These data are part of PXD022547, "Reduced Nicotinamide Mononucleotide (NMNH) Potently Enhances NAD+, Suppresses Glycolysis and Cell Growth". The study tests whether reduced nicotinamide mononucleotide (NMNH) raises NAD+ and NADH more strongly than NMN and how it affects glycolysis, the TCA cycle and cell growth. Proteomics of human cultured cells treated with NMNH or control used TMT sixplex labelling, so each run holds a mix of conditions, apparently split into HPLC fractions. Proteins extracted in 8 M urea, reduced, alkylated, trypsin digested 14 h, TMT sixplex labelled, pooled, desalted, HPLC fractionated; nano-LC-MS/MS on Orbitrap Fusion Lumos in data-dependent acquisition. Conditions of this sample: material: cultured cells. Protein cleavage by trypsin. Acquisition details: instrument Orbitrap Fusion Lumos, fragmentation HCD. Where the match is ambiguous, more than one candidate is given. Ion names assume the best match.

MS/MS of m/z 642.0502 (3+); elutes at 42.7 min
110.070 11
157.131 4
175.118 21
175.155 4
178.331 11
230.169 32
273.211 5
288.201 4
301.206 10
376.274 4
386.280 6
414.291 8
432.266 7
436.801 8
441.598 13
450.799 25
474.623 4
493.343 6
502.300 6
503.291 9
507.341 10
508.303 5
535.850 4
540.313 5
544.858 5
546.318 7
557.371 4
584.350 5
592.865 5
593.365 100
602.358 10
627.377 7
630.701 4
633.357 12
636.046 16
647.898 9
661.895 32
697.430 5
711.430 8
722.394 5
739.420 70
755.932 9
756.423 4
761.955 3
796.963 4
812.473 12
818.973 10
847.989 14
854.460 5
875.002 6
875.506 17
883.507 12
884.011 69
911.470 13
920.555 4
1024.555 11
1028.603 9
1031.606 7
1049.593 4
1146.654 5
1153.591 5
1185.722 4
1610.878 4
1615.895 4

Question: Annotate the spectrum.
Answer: b7^2 593.365, y6 739.420, b8^2 661.895, tag ion 230.169, b4^2 450.799, y1 175.118, b12^2 875.506, precursor-H2O^3 636.046, y8 911.470, y12^2 812.473, immonium H 110.070, y9 1024.555, b1 301.206, b5^2 507.341, b11^2 818.973, y5 602.358, y11^2 755.932, y4 503.291, b9^2 711.430, b2 414.291, b3^2 386.280, y10 1153.591, a1 273.211, y5-H2O 584.350, y7 854.460, y6-NH3 722.394, b6^2 535.850, y2 288.201, b7 1185.722, b10^2 761.955

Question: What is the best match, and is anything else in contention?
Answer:
1) [TMT6plex]-AIK[TMT6plex]ELGDHVTNLR [99%]